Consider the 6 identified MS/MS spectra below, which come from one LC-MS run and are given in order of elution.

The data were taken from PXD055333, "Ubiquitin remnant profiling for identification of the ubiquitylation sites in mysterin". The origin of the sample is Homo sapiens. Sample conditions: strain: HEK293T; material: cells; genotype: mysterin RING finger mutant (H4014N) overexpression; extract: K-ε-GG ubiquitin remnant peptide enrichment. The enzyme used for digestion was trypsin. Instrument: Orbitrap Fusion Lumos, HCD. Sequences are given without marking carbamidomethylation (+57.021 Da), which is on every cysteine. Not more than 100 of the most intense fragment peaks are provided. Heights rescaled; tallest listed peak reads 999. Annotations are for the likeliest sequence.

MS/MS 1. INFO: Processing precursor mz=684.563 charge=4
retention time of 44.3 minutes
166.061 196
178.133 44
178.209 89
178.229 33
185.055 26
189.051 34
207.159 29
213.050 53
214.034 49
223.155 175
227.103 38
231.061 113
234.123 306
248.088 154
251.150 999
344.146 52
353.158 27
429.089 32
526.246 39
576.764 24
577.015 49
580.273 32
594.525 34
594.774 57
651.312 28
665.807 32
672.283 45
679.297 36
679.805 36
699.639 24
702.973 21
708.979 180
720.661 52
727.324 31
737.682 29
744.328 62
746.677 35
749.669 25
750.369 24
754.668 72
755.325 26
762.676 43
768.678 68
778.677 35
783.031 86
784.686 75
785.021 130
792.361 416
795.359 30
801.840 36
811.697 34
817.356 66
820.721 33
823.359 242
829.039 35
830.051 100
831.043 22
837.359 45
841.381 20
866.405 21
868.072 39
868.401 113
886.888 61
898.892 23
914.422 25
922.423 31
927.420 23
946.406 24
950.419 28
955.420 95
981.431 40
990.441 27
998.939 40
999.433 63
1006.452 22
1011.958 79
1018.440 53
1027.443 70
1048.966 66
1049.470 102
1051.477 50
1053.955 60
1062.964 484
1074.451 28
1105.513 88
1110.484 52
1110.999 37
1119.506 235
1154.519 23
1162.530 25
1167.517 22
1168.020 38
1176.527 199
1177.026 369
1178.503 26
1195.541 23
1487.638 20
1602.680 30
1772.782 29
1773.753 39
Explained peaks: 223.155 = a2+ | 231.061 = y2-NH3+ | 248.088 = y2+ | 251.150 = b2+ | 344.146 = y3-NH3+ | 353.158 = int HSGA | 651.312 = b10++ | 672.283 = int PESKDD | 720.661 = b18+++ | 749.669 = b19+++ | 768.678 = b20+++ | 792.361 = b21+++ | 795.359 = y8-NH3+ | 829.039 = y22+++ | 830.051 = b22+++ | 866.405 = y9-NH3+ | 868.072 = b23+++ | 868.401 = b23+++ isotope | 898.892 = y16-NH3++ | 922.423 = b8+ | 981.431 = y10-NH3+ | 1011.958 = b17++
Interpretation: LHPESKDDK(gg)HGSYEDAVHSGALND 0.85; LHPESK(gg)DDKHGSYEDAVHSGALND 0.05
These differ only in where the modification sits.
Monoisotopic mass: 2734.2219 Da
Bond coverage: 10 of 23
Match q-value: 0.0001
Precursor neutral mass: 2734.223 Da

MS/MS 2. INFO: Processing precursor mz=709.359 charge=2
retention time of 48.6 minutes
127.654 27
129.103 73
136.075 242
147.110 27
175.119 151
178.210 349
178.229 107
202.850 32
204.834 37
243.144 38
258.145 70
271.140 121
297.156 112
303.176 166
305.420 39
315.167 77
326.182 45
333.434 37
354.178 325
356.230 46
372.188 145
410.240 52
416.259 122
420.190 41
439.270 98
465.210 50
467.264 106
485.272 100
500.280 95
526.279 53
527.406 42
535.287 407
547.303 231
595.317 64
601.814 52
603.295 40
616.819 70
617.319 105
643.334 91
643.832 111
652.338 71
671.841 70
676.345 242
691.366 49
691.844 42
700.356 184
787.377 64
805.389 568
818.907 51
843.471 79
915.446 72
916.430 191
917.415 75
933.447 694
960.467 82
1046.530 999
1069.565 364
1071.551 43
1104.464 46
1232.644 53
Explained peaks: 175.119 = y1+ | 303.176 = y2+ | 354.178 = b2-H2O+ | 356.230 = int K(gg)L | 372.188 = b2+ | 416.259 = y3+ | 467.264 = b3-H2O+ | 485.272 = b3+ | 547.303 = y4+ | 595.317 = b4-H2O+ | 676.345 = y5+ | 700.356 = parent-H2O++ | 787.377 = y6-H2O+ | 805.389 = y6+ | 933.447 = y7+ | 1046.530 = y8+
Interpretation: EK(gg)LQEEMLQR 0.99
Monoisotopic mass: 1416.7031 Da
Bond coverage: 8 of 9
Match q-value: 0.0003
Precursor neutral mass: 1416.703 Da

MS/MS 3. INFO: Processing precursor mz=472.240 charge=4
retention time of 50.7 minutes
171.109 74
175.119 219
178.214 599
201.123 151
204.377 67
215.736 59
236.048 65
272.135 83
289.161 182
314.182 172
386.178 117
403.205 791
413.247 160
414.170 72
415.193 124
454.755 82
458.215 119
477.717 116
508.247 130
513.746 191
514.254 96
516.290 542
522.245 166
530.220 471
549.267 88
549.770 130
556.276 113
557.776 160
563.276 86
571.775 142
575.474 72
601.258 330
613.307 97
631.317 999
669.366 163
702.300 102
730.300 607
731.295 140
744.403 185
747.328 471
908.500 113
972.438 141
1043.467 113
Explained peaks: 175.119 = y1+ | 272.135 = y2-NH3+ | 289.161 = y2+ | 314.182 = int K(gg)A | 386.178 = y3-NH3+ | 403.205 = y3+ | 413.247 = int K(gg)AV | 415.193 = b3+ | 477.717 = b7-H2O++ | 516.290 = y4+ | 522.245 = b8++ | 530.220 = b4+ | 571.775 = b9++ | 601.258 = b5+ | 613.307 = y5-H2O+ | 631.317 = y5+ | 730.300 = b6+ | 744.403 = y6+ | 972.438 = b7+ | 1043.467 = b8+
Interpretation: REEDAEK(gg)AVIDLNNR 0.99
Monoisotopic mass: 1884.9290 Da
Bond coverage: 12 of 14
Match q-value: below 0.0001
Precursor neutral mass: 1884.931 Da

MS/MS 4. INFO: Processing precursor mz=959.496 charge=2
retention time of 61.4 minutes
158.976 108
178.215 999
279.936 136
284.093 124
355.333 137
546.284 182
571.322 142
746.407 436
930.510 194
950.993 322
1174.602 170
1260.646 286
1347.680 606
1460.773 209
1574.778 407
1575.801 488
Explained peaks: 546.284 = y4+ | 571.322 = b4+ | 746.407 = y6+ | 930.510 = y8+ | 950.993 = parent-NH3++ | 1260.646 = y11+ | 1347.680 = y12+ | 1460.773 = y13+ | 1574.778 = y14+
Interpretation: TK(gg)NLSSNEAISLEEIR 0.90
Monoisotopic mass: 1916.9803 Da
Bond coverage: 7 of 15
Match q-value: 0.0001
Precursor neutral mass: 1916.977 Da

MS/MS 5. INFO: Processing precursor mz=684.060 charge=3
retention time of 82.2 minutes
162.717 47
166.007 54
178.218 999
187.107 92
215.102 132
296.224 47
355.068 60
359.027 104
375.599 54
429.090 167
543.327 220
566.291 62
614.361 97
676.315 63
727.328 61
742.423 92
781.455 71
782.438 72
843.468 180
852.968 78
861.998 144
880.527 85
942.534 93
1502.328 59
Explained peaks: 187.107 = a2+ | 215.102 = b2+ | 543.327 = y5+ | 614.361 = y6+ | 742.423 = y7+ | 843.468 = y8+ | 861.998 = y16++ | 942.534 = y9+
Interpretation: DVLPK(gg)LAGSLVTQAPISAR 0.90
Monoisotopic mass: 2049.1582 Da
Bond coverage: 7 of 18
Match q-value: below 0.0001
Precursor neutral mass: 2049.158 Da

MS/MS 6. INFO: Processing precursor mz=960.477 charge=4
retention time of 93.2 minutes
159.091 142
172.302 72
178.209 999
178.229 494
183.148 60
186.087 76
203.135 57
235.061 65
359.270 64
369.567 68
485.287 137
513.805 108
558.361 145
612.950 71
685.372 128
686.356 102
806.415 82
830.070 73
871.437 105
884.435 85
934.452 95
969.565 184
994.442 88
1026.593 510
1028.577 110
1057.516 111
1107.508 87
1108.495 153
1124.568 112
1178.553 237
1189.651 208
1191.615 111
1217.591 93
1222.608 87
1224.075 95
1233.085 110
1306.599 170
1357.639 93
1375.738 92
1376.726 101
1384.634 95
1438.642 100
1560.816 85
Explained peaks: 159.091 = imm(W) | 359.270 = y3+ | 485.287 = y9++ | 513.805 = y10++ | 558.361 = y5+ | 969.565 = y9+ | 994.442 = b8+ | 1026.593 = y10+ | 1107.508 = b9+ | 1178.553 = b10+ | 1189.651 = y11+ | 1224.075 = b22-NH3++ | 1306.599 = b11+ | 1375.738 = y12+ | 1560.816 = y14+
Interpretation: DSYYSIHQIAQMGVGEGK(gg)SIGQWYGPNTVAQVLK 0.90
Monoisotopic mass: 3837.8785 Da
Bond coverage: 11 of 33
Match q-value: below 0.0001
Precursor neutral mass: 3837.879 Da